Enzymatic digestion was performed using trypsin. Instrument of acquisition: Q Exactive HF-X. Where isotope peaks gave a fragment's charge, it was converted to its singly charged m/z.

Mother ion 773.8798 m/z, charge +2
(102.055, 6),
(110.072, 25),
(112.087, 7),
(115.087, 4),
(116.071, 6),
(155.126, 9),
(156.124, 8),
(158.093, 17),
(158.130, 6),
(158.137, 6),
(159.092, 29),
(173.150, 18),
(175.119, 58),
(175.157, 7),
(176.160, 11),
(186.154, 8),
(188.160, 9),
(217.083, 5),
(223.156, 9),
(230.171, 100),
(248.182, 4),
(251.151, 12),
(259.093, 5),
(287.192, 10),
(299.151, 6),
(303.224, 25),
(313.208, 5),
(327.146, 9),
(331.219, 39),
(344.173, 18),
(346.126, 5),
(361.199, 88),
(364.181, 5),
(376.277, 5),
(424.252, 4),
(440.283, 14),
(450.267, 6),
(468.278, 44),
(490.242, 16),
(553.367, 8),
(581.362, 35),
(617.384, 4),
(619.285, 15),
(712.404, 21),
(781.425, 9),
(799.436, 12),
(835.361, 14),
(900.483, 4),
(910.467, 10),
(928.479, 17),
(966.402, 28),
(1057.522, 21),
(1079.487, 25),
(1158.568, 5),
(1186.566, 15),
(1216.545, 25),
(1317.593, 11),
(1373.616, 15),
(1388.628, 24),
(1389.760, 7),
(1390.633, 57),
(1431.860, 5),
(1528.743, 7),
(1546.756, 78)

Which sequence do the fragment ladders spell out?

At charge 2+, a precursor m/z of 773.8798 gives a neutral mass of 1545.745 Da.

y series, C-terminal residue first, counted from water plus a proton (19.018):
y1 175.119: +156.101 = R
y2 361.199: +186.080 = W
y3 490.242: +129.043 = E
y4 619.285: +129.043 = E
y6 835.361: +216.076 = a gap consistent with D + T, or E + S
y7 966.402: +131.041 = M
y8 1079.487: +113.085 = L/I
y9 1216.545: +137.058 = H
MH+ exceeds the last y ion by 330.21, corresponding to T with the terminal +229.16

The b series goes from the N-terminus, and its starting value is a proton (1.007):
b1 331.219: +330.212 = T with the terminal +229.16
b2 468.278: +137.059 = H
b3 581.362: +113.084 = L/I
b4 712.404: +131.042 = M
b5 799.436: +87.032 = S
b6 928.479: +129.043 = E
b7 1057.522: +129.043 = E
b8 1186.566: +129.044 = E
MH+ minus water minus the last b ion: 342.18 = a gap consistent with R + W

Peptide match (tmt)-THLMSEEEWR; calc. mass 1545.745 Da. Note that the steps do not separate L from I.

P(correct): 99%
Peak labels: 102.055: immonium E; 110.072: immonium H; 112.087: immonium R-17; 158.093: y1-17; 159.092: immonium W; 175.119: y1; 217.083: internal SE; 223.156: internal HL-28; 230.171: intact tag; 251.151: internal HL; 259.093: internal EE; 303.224: a1; 331.219: b1; 344.173: y2-17; 346.126: internal SEE; 361.199: y2; 440.283: a2; 450.267: b2-18; 468.278: b2; 490.242: y3; 553.367: a3; 581.362: b3; 619.285: y4; 712.404: b4; 781.425: b5-18; 799.436: b5; 835.361: y6; 900.483: a6; 910.467: b6-18; 928.479: b6; 966.402: y7; 1057.522: b7; 1079.487: y8; 1158.568: a8; 1186.566: b8; 1216.545: y9; 1546.756: p